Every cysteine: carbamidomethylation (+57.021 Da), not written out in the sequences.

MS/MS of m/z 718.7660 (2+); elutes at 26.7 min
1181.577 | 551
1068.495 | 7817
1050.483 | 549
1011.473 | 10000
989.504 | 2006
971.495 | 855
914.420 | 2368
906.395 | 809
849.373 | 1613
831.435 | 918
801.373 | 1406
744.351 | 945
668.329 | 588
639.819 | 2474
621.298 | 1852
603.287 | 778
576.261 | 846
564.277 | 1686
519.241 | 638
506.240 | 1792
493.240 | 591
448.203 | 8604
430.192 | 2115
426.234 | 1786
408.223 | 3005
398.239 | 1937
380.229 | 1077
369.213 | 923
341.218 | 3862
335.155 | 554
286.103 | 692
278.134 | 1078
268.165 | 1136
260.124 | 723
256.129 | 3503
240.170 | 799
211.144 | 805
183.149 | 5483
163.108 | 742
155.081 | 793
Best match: SADMTYCEGCSR
Certainty: 60%
Lower-ranked matches: none
Precursor neutral mass: 1435.517 Da
Fragment annotation: none

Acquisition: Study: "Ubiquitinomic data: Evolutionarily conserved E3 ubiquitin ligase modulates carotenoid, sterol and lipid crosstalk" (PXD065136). Sample organism: Phaffia rhodozyma. Experimental condition: strain: CBS 6938; material: cells; time: 12 h culture; extract: K-ε-GG ubiquitin remnant peptide enrichment. The peptides come from proteins digested with trypsin. Mass spectrometer: Q Exactive HF-X. Fragmentation method: HCD.